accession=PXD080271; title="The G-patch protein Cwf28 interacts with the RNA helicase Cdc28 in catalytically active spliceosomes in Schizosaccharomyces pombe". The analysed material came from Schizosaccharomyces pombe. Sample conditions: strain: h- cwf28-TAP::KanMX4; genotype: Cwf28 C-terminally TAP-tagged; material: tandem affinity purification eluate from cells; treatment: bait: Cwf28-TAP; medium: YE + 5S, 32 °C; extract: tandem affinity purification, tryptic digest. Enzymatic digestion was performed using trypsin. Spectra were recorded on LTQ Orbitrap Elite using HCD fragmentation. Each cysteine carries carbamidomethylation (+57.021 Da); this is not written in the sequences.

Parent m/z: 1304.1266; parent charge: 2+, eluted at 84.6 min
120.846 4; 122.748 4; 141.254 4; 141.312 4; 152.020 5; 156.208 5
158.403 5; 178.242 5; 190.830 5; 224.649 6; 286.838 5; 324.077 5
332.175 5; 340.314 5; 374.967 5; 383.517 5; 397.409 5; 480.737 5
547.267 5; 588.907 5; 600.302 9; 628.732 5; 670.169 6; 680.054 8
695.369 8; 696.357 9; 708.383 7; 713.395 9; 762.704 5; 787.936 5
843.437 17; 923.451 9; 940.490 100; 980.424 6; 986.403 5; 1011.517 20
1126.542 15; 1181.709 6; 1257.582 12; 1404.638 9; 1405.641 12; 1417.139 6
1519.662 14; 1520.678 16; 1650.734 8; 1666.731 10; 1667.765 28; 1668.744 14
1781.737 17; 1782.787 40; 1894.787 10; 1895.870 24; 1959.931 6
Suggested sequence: SLGIN(deam)NLLDFDFMDAPPPETLMR (0.45); alternatively SLGINN(deam)LLDFDFMDAPPPETLMR (0.40); alternatively anything else (0.15)
The fragments leave the site open.
Protein's organism: Schizosaccharomyces pombe
Fragment annotation (first sequence):
843.437: y7
940.490: y8
1011.517: y9
1126.542: y10
1257.582: y11
1404.638: y12
1519.662: y13
1666.731: y14
1781.737: y15
600.302: b6
713.395: b7
1667.765: b15
923.451: y8-NH3
695.369: b7-H2O
696.357: b7-NH3
1650.734: b15-NH3
1405.641: y12 iso1
1520.678: y13 iso1